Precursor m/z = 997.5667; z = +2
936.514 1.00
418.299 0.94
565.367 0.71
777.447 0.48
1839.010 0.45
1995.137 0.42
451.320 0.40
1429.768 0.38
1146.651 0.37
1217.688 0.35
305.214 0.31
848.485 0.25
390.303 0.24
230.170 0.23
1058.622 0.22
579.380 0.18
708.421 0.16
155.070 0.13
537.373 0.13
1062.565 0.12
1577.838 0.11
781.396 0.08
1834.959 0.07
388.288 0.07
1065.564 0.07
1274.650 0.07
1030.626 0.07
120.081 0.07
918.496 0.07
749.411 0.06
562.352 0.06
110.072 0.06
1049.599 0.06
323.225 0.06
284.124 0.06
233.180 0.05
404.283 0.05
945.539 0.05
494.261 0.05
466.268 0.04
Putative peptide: (tmtpro)-LFPDAPLPMEQK(tmtpro) [99%]
PTMs: a TMTpro tag on the N-terminus and a TMTpro tag on K12 | Formula: C80[13C]14H150N16[15N]4O24S | Theoretical neutral mass: 1993.1204 Da | Protein match: Interleukin enhancer-binding factor 3 isoform X1 (ILF3, A0A9F3QTR3) | Position in protein: 595-606 | Protein's organism: Python bivittatus | Residues the ladder does not order: P3-D4, P8-M9
Fragment annotation:
936.514 1.00 [y5]
418.299 0.94 [b1]
565.367 0.71 [b2]
777.447 0.48 [b4]
1839.010 0.45 [unassigned]
1995.137 0.42 [unassigned]
451.320 0.40 [y1]
1429.768 0.38 [y10]
1146.651 0.37 [y7]
1217.688 0.35 [y8]
305.214 0.31 [intact tag]
848.485 0.25 [b5]
390.303 0.24 [a1]
230.170 0.23 [unassigned]
1058.622 0.22 [b7]
579.380 0.18 [y2]
708.421 0.16 [y3]
155.070 0.13 [unassigned]
537.373 0.13 [a2]
1062.565 0.12 [unassigned]
1577.838 0.11 [unassigned]
781.396 0.08 [unassigned]
1834.959 0.07 [unassigned]
388.288 0.07 [unassigned]
1065.564 0.07 [unassigned]
1274.650 0.07 [unassigned]
1030.626 0.07 [a7]
120.081 0.07 [Imm-F]
918.496 0.07 [y5-18]
749.411 0.06 [unassigned]
562.352 0.06 [y2-17]
110.072 0.06 [unassigned]
1049.599 0.06 [y6]
323.225 0.06 [unassigned]
284.124 0.06 [internal-PDA]
233.180 0.05 [unassigned]
404.283 0.05 [unassigned]
945.539 0.05 [b6]
494.261 0.05 [internal-PDAPL]
466.268 0.04 [unassigned]

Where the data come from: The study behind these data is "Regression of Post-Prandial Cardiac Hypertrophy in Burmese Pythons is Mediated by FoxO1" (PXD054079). The sample was prepared from Python bivittatus. The sample: material: heart ventricle tissue; mixed: pooled feeding timepoints (TMT multiplex). Proteins were proteolysed with trypsin. Instrument for these spectra: Q Exactive HF-X. Where isotope peaks gave a fragment's charge, it was converted to its singly charged m/z.